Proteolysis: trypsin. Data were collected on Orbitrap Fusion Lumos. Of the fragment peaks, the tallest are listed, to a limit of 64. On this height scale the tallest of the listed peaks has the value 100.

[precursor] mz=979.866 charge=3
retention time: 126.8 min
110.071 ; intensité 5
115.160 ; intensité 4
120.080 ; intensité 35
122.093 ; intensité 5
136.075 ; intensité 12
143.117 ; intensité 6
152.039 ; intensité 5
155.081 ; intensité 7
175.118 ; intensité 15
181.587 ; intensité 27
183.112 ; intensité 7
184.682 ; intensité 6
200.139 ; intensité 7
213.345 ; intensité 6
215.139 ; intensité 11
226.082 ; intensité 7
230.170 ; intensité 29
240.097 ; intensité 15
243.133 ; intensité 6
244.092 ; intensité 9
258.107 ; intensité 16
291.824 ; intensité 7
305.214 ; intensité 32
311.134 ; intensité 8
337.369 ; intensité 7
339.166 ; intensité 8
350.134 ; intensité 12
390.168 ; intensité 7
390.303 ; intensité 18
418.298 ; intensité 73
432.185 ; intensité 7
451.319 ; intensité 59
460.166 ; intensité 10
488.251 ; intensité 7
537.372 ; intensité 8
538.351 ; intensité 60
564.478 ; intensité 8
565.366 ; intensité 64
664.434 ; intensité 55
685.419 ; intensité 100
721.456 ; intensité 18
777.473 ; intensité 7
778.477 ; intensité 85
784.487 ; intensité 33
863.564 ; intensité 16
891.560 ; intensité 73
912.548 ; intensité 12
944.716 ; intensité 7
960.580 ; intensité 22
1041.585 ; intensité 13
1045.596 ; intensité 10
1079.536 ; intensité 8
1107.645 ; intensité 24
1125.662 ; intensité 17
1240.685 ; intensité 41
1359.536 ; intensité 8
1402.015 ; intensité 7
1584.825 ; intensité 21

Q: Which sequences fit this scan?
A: [+304.2071]-LFVGGLSFDTNEQALEQVFSK[+304.2071]
Assignment confidence: firm, 99%

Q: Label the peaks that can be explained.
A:
  685.42 y3
  778.48 b5
  891.56 b6
  418.30 b1
  565.37 b2
  538.35 y2
  451.32 y1
  664.43 b3
  1240.69 b9
  120.08 imm F
  784.49 y4
  305.21 cleaved tag
  1107.65 b8-H2O
  960.58 b7-H2O
  1584.83 b12
  721.46 b4
  390.30 a1
  1125.66 b8
  258.11 int(EQ)
  863.56 a6
  240.10 int(EQ-H2O)
  1041.59 y6
  912.55 y5
  350.13 int(SFD)
  215.14 int(LE-CO)
  460.17 int(DTNE)
  244.09 int(NE)
  537.37 a2
  226.08 int(NE-H2O)
  243.13 int(LE)

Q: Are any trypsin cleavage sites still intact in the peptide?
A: No, none.

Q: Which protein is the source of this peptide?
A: Cold-inducible RNA-binding protein (Cirbp, P60824), residues 8 to 28.

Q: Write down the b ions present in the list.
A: b1, b2, b3, b4, b5, b6, b8, b9 and b12.